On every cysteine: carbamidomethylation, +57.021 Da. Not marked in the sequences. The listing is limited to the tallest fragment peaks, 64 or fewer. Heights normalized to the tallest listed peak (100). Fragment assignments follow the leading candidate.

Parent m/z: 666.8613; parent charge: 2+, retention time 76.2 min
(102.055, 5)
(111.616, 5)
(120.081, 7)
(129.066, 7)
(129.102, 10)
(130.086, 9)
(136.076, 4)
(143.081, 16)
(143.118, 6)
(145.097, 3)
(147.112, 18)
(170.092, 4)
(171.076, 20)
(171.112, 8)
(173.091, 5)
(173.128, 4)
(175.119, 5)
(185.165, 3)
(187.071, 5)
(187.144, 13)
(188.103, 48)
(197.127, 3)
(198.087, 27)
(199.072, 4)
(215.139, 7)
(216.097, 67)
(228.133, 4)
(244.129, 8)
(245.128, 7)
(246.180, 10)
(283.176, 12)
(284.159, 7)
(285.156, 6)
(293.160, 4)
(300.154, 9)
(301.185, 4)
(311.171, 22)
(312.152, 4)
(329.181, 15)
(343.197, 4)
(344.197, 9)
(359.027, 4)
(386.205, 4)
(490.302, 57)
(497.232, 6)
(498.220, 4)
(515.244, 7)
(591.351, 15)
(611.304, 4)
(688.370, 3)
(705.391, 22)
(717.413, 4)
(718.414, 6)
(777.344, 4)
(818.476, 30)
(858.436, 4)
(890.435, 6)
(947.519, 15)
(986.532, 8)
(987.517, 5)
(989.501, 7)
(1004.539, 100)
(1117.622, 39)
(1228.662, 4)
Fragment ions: 102.06 imm E | 120.08 imm F | 129.10 y1-H2O | 130.09 y1-NH3 | 143.12 internal LG-CO | 147.11 y1 | 171.11 internal LG | 187.07 internal GE | 187.14 internal TL-CO | 188.10 a2 | 197.13 internal TL-H2O | 198.09 b2-H2O | 199.07 b2-NH3 | 215.14 internal TL | 216.10 b2 | 228.13 internal LN | 245.13 internal PF | 246.18 y2 | 300.15 internal LGE | 301.19 a3 | 311.17 b3-H2O | 312.15 b3-NH3 | 329.18 b3 | 344.20 y6-H2O++ | 386.21 b4 | 490.30 y4 | 497.23 b5-H2O | 498.22 b5-NH3 | 515.24 b5 | 591.35 y5 | 611.30 b6-NH3 | 688.37 y6-NH3 | 705.39 y6 | 818.48 y7 | 947.52 y8 | 986.53 y9-H2O | 987.52 y9-NH3 | 1004.54 y9 | 1117.62 y10
Best hit: NTLGELNTPFVK (confidence 0.99)
PTMs: none
Monoisotopic mass: 1331.7085 Da
Explained intensity: 80%
Bond coverage: 9 of 11
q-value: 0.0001

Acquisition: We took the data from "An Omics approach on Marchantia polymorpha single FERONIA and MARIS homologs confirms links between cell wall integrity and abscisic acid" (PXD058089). The sample is from Marchantia polymorpha. Recorded for this sample: run type: fraction series; material: thallus with rhizoids; pooled conditions: Tak-1, Tak-2, Mpfer-1, Mpmri-1; extract: strong cation exchange fractionation; fraction: SCX fraction 7. The protease used was trypsin. Acquisition details: instrument Q Exactive Plus, fragmentation HCD.